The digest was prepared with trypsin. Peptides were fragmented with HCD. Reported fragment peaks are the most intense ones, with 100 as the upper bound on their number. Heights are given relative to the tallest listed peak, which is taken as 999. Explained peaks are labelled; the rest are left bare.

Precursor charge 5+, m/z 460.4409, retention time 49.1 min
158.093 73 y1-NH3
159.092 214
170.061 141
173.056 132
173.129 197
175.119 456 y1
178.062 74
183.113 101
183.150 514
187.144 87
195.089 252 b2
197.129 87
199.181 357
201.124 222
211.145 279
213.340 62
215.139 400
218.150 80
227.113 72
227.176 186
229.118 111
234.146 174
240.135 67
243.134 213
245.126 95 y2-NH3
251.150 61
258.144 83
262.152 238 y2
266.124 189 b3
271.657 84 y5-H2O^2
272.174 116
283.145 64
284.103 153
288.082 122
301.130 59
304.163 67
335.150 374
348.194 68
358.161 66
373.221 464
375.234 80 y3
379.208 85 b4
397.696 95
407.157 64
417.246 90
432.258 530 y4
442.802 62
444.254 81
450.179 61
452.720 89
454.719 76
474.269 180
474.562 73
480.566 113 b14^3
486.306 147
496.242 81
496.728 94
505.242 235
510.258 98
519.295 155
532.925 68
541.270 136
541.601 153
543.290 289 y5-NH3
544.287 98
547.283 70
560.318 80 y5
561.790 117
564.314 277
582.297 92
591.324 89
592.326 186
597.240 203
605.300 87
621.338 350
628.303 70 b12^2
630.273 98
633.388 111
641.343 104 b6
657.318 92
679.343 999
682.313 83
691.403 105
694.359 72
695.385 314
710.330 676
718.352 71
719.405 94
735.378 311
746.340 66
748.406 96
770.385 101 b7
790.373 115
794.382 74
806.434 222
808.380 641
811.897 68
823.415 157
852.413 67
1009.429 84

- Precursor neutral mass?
  It comes to 2297.168 Da, via (m/z − 1.00728) × 5.

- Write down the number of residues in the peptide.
  Length: 22 residues.

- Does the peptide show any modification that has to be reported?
  None to report.

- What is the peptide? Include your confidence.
  GHALYVEPHGHGPSLSVQGLSR
Estimated probability: 0.99
Apparently also in the isolation window: IEDFLER, 2+, precursor 461.24. Ions: b2 243.13, y2 304.16, b3 358.16, y3 417.25, y4 564.31, y5 679.34, y6 808.38